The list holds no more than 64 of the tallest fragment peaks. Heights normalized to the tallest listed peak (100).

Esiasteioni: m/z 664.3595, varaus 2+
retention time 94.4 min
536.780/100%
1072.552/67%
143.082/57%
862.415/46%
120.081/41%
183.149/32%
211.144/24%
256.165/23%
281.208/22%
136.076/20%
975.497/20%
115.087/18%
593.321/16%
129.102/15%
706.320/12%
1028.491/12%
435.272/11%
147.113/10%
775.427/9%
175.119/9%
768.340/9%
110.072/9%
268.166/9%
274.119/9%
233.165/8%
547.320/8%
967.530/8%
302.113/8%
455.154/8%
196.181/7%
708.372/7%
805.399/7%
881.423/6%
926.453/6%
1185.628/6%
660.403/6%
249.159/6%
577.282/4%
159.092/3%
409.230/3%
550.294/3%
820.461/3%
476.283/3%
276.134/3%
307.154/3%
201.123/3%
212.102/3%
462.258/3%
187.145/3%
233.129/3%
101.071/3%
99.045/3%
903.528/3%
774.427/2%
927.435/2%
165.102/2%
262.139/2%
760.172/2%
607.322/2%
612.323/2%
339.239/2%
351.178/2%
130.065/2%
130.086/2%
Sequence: (+43.01)-VLPLGVEDTVDK
Confidence: 0.99
Runners-up: none
Monoisotopic mass: 1326.7031 Da | Precursor error: +1.0 ppm | Share of listed intensity explained: 62% | Bonds covered: 10 of 11 | Organism: Homo sapiens | Measured neutral mass: 1326.704 Da | Order taken from the database: T9-V10
Identified fragments: 115.087 [a(1)], 129.102 [y(1)-H2O], 130.086 [y(1)-NH3], 143.082 [b(1)], 147.113 [y(1)], 183.149 [LP-CO internal], 201.123 [TV internal], 211.144 [LP internal], 256.165 [b(2)], 262.139 [y(2)], 268.166 [PLG internal], 462.258 [y(4)], 536.780 [y(10)++], 577.282 [y(5)], 593.321 [y(11)++], 706.320 [y(6)], 805.399 [y(7)], 862.415 [y(8)], 975.497 [y(9)], 1072.552 [y(10)], 1185.628 [y(11)]

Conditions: The sample comes from Homo sapiens. Sample conditions: strain: U2OS; treatment: hydroxyurea; time: 2 h; extract: His10-SUMO-2 conjugate purification (denaturing). Digestion of the proteins employed trypsin. Ions fragmented via HCD.